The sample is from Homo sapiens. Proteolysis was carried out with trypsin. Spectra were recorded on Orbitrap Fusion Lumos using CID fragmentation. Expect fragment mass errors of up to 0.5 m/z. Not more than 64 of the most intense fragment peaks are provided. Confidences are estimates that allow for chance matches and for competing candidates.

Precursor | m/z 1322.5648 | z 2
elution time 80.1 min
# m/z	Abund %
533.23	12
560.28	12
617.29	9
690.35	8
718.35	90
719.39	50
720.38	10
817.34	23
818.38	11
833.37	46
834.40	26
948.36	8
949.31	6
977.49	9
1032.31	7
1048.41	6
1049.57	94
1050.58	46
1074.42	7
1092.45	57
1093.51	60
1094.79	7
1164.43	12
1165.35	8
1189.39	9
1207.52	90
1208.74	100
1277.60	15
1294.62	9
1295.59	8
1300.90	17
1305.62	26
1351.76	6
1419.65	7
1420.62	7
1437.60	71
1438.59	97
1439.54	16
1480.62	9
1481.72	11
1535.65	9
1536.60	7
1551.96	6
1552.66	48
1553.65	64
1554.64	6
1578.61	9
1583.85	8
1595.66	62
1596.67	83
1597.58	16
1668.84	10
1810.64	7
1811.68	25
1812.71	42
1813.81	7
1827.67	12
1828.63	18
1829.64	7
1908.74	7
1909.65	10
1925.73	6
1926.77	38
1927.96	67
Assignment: (+229.16)-GSWGTVC(+57.02)DDSWDTNDAN(+0.98)VVC(+57.02)R (80%) / (+229.16)-GSWGTVC(+57.02)DDSWDTN(+0.98)DANVVC(+57.02)R (20%)
Same sequence; the site is what is uncertain.
From protein: Scavenger receptor cysteine-rich domain-containing protein DMBT1 (DMBT1, Q9UGM3)
Fragment annotation under the best match: 533.23 [y4]; 560.28 [b3]; 617.29 [b4]; 690.35 [a5]; 718.35 [b5]; 817.34 [b6 or y7-17]; 834.40 [y7]; 948.36 [y8]; 977.49 [b7]; 1032.31 [y9-17]; 1049.57 [y9]; 1050.58 [y9 13C]; 1074.42 [b8-18]; 1092.45 [b8]; 1164.43 [y10]; 1165.35 [y10 13C]; 1189.39 [b9-18]; 1207.52 [b9]; 1294.62 [b10]; 1295.59 [b10 13C]; 1419.65 [y12-18]; 1420.62 [y12-17]; 1437.60 [y12]; 1480.62 [b11]; 1535.65 [y13-17]; 1536.60 [y13-17 13C]; 1552.66 [y13]; 1595.66 [b12]; 1827.67 [y15]; 1909.65 [y16-17]; 1925.73 [b15]; 1926.77 [y16]